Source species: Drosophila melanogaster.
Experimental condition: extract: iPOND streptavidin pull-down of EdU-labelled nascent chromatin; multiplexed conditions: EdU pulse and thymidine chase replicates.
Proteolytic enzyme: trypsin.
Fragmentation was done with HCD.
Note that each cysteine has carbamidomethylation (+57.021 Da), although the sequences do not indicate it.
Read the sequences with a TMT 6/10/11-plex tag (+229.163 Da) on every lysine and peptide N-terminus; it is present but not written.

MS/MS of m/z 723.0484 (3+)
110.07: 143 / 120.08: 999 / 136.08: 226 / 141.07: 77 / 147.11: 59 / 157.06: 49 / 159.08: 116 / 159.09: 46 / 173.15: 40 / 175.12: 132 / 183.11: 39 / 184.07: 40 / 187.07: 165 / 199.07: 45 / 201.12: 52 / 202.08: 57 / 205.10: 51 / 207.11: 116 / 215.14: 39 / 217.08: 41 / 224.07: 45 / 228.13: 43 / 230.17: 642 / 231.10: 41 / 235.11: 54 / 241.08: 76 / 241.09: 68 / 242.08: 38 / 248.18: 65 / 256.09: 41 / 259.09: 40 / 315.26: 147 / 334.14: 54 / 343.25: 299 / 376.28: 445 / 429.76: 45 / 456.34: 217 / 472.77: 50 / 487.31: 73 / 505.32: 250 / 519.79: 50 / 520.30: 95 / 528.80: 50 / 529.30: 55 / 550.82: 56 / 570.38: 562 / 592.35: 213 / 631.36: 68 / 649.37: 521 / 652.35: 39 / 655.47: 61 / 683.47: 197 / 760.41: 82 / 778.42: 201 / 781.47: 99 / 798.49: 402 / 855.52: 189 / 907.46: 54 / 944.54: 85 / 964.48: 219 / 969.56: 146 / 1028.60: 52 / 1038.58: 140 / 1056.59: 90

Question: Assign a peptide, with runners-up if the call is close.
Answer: ILNLDGNSFGEEGSEK
Certainty: very strong, 99%

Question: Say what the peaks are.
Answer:
| m/z | ion |
|---|---|
| 376.28 | y1+ |
| 505.32 | y2+ |
| 592.35 | y3+ |
| 649.37 | y4+ |
| 778.42 | y5+ |
| 907.46 | y6+ |
| 964.48 | y7+ |
| 343.25 | b1+ |
| 456.34 | b2+ |
| 570.38 | b3+ |
| 683.47 | b4+ |
| 798.49 | b5+ |
| 855.52 | b6+ |
| 969.56 | b7+ |
| 1056.59 | b8+ |
| 487.31 | y2-H2O+ |
| 631.36 | y4-H2O+ |
| 760.41 | y5-H2O+ |
| 781.47 | b5-NH3+ |
| 1038.58 | b8-H2O+ |
| 315.26 | a1+ |
| 655.47 | a4+ |
| 1028.60 | a8+ |
| 159.08 | GE-CO internal |
| 184.07 | NS-H2O internal |
| 187.07 | GE internal |
| 199.07 | SE-H2O internal |
| 202.08 | NS internal |
| 205.10 | FG internal |
| 207.11 | SF-CO internal |
| 217.08 | SE internal |
| 228.13 | LN internal |
| 231.10 | EE-CO internal |
| 235.11 | SF internal |
| 241.08 | EE-H2O internal |
| 259.09 | EE internal |
| 334.14 | FGE internal |
| 120.08 | F immonium |
| 230.17 | cleaved tag |

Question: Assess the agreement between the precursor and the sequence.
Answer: m/z (calc) = 723.0476; error = +1.1 ppm.

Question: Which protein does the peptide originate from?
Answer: Ran GTPase-activating protein (RanGAP, Q9VIW3), residues 321 to 336.

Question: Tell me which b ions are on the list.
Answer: b1, b2, b3, b4, b5, b6, b7 and b8.